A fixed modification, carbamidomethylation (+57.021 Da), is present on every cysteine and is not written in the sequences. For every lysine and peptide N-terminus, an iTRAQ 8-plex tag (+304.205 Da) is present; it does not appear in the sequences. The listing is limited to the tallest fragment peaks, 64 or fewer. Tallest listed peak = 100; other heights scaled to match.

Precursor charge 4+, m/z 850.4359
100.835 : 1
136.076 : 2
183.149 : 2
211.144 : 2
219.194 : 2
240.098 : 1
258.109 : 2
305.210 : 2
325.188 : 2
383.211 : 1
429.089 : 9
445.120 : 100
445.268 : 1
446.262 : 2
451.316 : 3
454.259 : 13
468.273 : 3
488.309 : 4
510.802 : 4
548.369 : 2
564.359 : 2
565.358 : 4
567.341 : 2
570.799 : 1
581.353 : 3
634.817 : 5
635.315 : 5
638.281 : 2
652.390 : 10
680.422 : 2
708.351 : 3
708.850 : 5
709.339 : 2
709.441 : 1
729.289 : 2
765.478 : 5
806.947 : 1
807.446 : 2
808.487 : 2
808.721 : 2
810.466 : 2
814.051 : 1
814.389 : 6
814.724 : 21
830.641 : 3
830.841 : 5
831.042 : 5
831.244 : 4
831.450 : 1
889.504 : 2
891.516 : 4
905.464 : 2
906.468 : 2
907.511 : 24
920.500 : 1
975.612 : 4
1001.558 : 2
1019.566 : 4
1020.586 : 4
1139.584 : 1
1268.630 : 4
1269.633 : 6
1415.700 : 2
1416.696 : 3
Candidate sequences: no reliable match
Measured neutral mass: 3397.714 Da

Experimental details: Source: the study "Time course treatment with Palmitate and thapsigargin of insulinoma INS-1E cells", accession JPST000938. The sample was sourced from Rattus rattus. Conditions of this sample: material: INS-1E insulinoma cells; strain: INS-1E. Digest: trypsin. Fragmentation was carried out by HCD, with LTQ Orbitrap Velos as the instrument.